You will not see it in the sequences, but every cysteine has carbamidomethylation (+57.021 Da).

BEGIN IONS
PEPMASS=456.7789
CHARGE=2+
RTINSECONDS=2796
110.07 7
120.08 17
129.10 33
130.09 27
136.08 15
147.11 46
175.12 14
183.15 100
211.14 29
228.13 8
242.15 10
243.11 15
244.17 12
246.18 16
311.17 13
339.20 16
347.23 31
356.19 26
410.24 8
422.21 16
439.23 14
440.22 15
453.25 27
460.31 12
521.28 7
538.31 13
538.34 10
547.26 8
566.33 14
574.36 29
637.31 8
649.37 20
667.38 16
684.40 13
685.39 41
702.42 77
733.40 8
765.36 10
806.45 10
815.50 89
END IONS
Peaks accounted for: 147.11 = y1, 246.18 = y2, 347.23 = y3, 460.31 = y4, 574.36 = y5, 702.42 = y6, 815.50 = y7, 211.14 = b2, 339.20 = b3, 453.25 = b4, 566.33 = b5, 667.38 = b6, 129.10 = y1-H2O, 130.09 = y1-NH3, 684.40 = y6-H2O, 685.39 = y6-NH3, 649.37 = b6-H2O, 183.15 = a2, 538.34 = a5, 228.13 = internal NI, 242.15 = internal LQ, 243.11 = internal QN, 356.19 = internal LQN
Match: PLQNITVK - high
Share of listed intensity explained: 78%; Backbone bonds with an ion: 7 of 7; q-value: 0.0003; Neutral mass: 911.543 Da; Order not shown by the fragments: none

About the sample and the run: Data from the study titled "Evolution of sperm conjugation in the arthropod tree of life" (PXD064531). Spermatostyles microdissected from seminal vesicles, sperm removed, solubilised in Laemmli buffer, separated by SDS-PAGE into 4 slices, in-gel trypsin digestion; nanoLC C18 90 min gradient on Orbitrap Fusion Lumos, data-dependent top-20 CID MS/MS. Sample conditions: organism: Cuerna striata; material: spermatostyles (pooled from several males); extract: SDS-PAGE gel slice, in-gel tryptic digest; fraction: gel slice 2. Protein cleavage by trypsin. The mass spectrometer was Orbitrap Fusion Lumos.